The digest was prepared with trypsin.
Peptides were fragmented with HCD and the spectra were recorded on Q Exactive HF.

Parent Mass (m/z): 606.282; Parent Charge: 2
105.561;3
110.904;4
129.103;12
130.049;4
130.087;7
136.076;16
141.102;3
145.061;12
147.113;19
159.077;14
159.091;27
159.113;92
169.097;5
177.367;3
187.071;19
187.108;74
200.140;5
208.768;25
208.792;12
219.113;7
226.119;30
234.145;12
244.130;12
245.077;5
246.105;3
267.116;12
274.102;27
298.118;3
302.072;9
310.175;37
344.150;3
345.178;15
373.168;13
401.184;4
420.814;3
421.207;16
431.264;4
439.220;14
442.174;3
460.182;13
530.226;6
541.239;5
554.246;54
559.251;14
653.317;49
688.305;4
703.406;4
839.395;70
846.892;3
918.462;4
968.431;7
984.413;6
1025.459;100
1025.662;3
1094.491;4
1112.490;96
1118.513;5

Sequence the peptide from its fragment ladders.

Precursor (2+) at m/z 606.282: neutral mass 1210.549 Da.

y series, C-terminal end first, starting from the mass of water plus a proton (19.018):
y1 147.113: +128.095 = K
y2 310.175: +163.062 = Y
y3 439.220: +129.045 = E
y4 554.246: +115.026 = D
y5 653.317: +99.071 = V
y6 839.395: +186.078 = W
y7 968.431: +129.036 = E
y8 1025.459: +57.028 = G
y9 1112.490: +87.031 = S
Subtract the last y ion from the whole peptide (MH+): 99.07 = V

Reading from the N-terminal end, the b series starts at a proton (1.007):
b2 187.108: +186.101 = tentatively S + V, order unknown
b3 244.130: +57.022 = G
b4 373.168: +129.038 = E
b5 559.251: +186.083 = W

The match is VSGEWVDEYK (calculated mass 1210.551 Da).

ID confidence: secure, 99%
Labelled peaks:
1025.459: y8
1112.490: y9
159.113: a2
187.108: b2
839.395: y6
554.246: y4
653.317: y5
310.175: y2
226.119: b3-H2O
159.091: imm. W
274.102: int SGE
187.071: int GE
147.113: y1
421.207: y3-H2O
136.076: imm. Y
345.178: a4
159.077: int GE-CO
559.251: b5
439.220: y3
373.168: b4
460.182: int SGEW
129.103: y1-H2O
145.061: int SG
244.130: b3
968.431: y7
130.087: y1-NH3
530.226: int EWVD
169.097: b2-H2O
245.077: int DE
541.239: b5-H2O
401.184: int WVD
1094.491: y9-H2O